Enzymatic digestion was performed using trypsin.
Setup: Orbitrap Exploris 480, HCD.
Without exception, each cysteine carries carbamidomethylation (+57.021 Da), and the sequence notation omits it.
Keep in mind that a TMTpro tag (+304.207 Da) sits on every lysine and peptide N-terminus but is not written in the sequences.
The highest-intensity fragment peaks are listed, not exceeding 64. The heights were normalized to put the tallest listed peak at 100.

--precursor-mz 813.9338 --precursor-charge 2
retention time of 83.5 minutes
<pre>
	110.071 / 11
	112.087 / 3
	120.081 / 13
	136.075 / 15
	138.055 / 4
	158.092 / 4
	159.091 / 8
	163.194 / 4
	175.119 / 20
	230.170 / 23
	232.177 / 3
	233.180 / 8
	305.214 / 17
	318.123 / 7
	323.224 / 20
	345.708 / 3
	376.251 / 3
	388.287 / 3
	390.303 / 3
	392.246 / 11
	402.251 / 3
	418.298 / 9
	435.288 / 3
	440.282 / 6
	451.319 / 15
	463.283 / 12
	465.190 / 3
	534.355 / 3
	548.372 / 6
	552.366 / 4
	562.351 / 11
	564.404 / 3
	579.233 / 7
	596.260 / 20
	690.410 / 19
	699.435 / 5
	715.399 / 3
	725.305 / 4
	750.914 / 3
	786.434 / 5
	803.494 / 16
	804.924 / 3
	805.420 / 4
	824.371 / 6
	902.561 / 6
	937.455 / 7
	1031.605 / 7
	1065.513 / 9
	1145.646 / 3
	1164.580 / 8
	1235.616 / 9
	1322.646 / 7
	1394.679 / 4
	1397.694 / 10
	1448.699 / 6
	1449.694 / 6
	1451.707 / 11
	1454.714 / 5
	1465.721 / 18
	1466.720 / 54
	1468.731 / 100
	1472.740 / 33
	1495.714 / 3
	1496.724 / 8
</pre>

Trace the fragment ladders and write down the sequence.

The precursor at m/z 813.9338, charge 2+, has a neutral mass of 1625.853 Da.

y series, C-terminal residue first, counted from water plus a proton (19.018):
y1 175.119: +156.101 = R
y? 596.260: +421.141 = a gap, not read here
y? 725.305: +129.045 = E
y? 824.371: +99.066 = V
y? 937.455: +113.084 = L/I
y? 1065.513: +128.058 = Q
y? 1164.580: +99.067 = V
y? 1235.616: +71.036 = A
Delta (MH+ - last y): 391.24 = S with the terminal +304.21

b ladder as read from the N-terminus, with a proton (1.007) as the base:
b1 392.246: +391.239 = S with the terminal +304.21
b2 463.283: +71.037 = A
b3 562.351: +99.068 = V
b4 690.410: +128.059 = Q
b5 803.494: +113.084 = L/I
b6 902.561: +99.067 = V
b7 1031.605: +129.044 = E
b8 1145.646: +114.041 = N
Mass difference, last b ion to MH+ minus H2O: 463.20 = a gap, not read here

The complement of y 175.119 lies 307.10 from b 1145.646: possibly C(+57.02) + F

These singly charged ions give only part of the sequence: SAVQLVEN[307.10]R. Leu and Ile weigh the same, so both are written L.

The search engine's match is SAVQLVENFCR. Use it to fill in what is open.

FC[Carbamidomethyl] weighs 307.099, for the gap of 307.10.
Whole peptide: calculated 1625.852 Da, measured 1625.853.

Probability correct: 99%
Labelled peaks: 112.087 R-NH3 immonium, 120.081 F immonium, 158.092 y1-NH3, 175.119 y1, 305.214 cleaved tag, 318.123 y2-NH3, 392.246 b1, 435.288 a2, 440.282 int(VQLV), 463.283 b2, 465.190 y3-NH3, 534.355 a3, 562.351 b3, 579.233 y4-NH3, 596.260 y4, 690.410 b4, 725.305 y5, 803.494 b5, 804.924 parent-H2O²⁺, 805.420 parent-NH3²⁺, 824.371 y6, 902.561 b6, 937.455 y7, 1031.605 b7, 1065.513 y8, 1145.646 b8, 1164.580 y9, 1235.616 y10